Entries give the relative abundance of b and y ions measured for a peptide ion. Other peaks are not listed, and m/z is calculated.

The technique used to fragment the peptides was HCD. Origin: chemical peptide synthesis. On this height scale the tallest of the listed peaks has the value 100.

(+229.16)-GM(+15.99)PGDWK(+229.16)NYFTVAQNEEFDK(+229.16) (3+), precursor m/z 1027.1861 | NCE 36
<peaks>
287.192: 15 [b1],
376.276: 100 [y1],
434.227: 15 [b2],
491.303: 21 [y2],
588.301: 1 [b4],
623.836: 5 [b7^2],
638.371: 33 [y3],
680.858: 7 [b8^2],
703.328: 18 [b5],
762.389: 11 [b9^2],
767.414: 26 [y4],
835.924: 11 [b10^2],
886.448: 19 [b11^2],
896.456: 18 [y5],
935.982: 11 [b12^2],
971.500: 9 [b13^2],
1010.499: 35 [y6],
1035.530: 4 [b14^2],
1092.551: 3 [b15^2],
1096.075: 4 [y14^2],
1138.558: 23 [y7],
1157.072: 2 [b16^2],
1189.115: 34 [y15^2],
1209.595: 54 [y8],
1221.594: 3 [b17^2],
1246.629: 3 [y16^2],
1275.139: 1 [y17^2],
1308.663: 17 [y9],
1323.666: 17 [y18^2],
1352.641: 4 [b19^2],
1360.708: 1 [b8],
1409.711: 18 [y10],
1556.779: 9 [y11],
1719.843: 3 [y12],
1833.886: 3 [y13]
</peaks>

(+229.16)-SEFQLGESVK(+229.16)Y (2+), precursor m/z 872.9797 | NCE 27
<peaks>
721.372: 33 [b4],
725.440: 33 [y4],
782.443: 100 [b10^2],
834.456: 33 [b5],
911.504: 67 [y6]
</peaks>

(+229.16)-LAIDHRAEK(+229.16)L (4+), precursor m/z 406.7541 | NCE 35
<peaks>
132.102: 5 [y1],
312.526: 4 [b6^3],
328.205: 13 [y6^3],
336.205: 4 [b7^3],
343.254: 62 [b1],
414.291: 96 [b2],
423.274: 12 [y5^2],
489.360: 9 [y2],
491.803: 100 [y6^2],
527.375: 9 [b3],
549.317: 29 [y7^2],
568.325: 3 [b8^2],
605.859: 4 [y8^2],
618.402: 3 [y3],
641.377: 5 [y9^2],
642.402: 19 [b4],
689.440: 10 [y4]
</peaks>

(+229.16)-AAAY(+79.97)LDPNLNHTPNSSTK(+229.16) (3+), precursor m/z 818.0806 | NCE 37
<peaks>
301.207: 27 [b1],
372.244: 16 [b2],
376.276: 71 [y1],
443.282: 17 [b3],
477.323: 9 [y2],
564.355: 9 [y3],
651.387: 12 [y4],
686.311: 16 [b4],
765.430: 13 [y5],
769.910: 18 [y12^2],
799.395: 16 [b5],
862.483: 100 [y6],
914.422: 97 [b6],
963.531: 15 [y7],
1100.590: 7 [y8],
1352.645: 8 [b10]
</peaks>

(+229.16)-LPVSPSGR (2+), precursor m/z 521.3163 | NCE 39
<peaks>
175.119: 27 [y1],
232.140: 3 [y2],
343.254: 85 [b1],
350.193: 3 [y7^2],
416.225: 10 [y4],
440.307: 3 [b2],
503.257: 10 [y5],
539.375: 12 [b3],
602.326: 4 [y6],
626.407: 19 [b4],
699.378: 100 [y7],
810.492: 3 [b6],
867.514: 3 [b7]
</peaks>

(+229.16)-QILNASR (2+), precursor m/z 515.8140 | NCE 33
<peaks>
175.119: 100 [y1],
262.151: 6 [y2],
333.188: 7 [y3],
358.229: 78 [b1],
447.231: 9 [y4],
471.313: 65 [b2],
560.315: 33 [y5],
584.397: 52 [b3],
673.399: 55 [y6],
698.440: 56 [b4],
769.477: 46 [b5],
856.509: 43 [b6]
</peaks>

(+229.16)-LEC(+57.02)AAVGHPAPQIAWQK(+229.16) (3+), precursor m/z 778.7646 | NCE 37
<peaks>
343.254: 11 [b1],
376.276: 36 [y1],
472.297: 11 [b2],
504.334: 37 [y2],
534.279: 35 [b8^2],
550.327: 11 [y7^2],
582.805: 11 [b9^2],
585.845: 1 [y8^2],
618.324: 17 [b10^2],
632.328: 11 [b3],
690.414: 42 [y3],
703.365: 29 [b4],
730.880: 7 [b12^2],
761.451: 46 [y4],
774.402: 65 [b5],
787.422: 2 [b13^2],
822.940: 2 [b14^2],
873.470: 44 [b6],
930.492: 100 [b7],
1002.593: 6 [y6],
1067.551: 20 [b8],
1099.646: 44 [y7],
1170.683: 5 [y8],
1235.640: 3 [b10],
1267.736: 12 [y9]
</peaks>